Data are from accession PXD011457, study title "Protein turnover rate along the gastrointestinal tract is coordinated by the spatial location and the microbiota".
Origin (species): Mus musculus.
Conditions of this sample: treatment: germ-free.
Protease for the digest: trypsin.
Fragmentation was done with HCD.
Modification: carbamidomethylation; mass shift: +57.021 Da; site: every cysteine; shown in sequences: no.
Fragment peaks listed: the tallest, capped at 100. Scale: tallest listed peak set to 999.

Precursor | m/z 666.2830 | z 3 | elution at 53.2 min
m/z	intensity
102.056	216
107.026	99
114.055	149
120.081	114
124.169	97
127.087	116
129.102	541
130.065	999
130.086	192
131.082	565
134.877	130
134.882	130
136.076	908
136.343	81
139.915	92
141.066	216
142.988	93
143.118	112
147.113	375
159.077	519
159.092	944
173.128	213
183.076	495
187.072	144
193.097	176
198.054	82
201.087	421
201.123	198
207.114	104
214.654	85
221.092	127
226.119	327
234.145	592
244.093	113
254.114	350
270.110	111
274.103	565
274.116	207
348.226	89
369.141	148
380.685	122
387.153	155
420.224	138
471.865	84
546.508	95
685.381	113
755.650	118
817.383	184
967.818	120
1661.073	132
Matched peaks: {"147.113": "y1", "234.145": "y2", "420.224": "y3", "380.685": "y6++", "817.383": "y7", "114.055": "b1", "201.087": "b2", "387.153": "b4", "129.102": "y1-H2O", "130.086": "y1-NH3", "183.076": "b2-H2O", "254.114": "b3-H2O", "369.141": "b4-H2O", "131.082": "internal SA-CO", "141.066": "internal SA-H2O", "159.077": "internal SA", "187.072": "internal AD", "193.097": "internal GY-CO", "221.092": "internal GY", "244.093": "internal EN", "270.110": "internal GPD", "274.103": "internal SAD", "274.116": "internal WS", "102.056": "imm. E", "136.076": "imm. Y", "159.092": "imm. W"}
Interpretation: [Acetyl]-ASADWGYGSENGPDQWSK
Confidence in the match: very likely
Next best: none close
Calculated mass: 1995.8235 Da
Error: +1.8 ppm
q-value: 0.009
Species: Mus musculus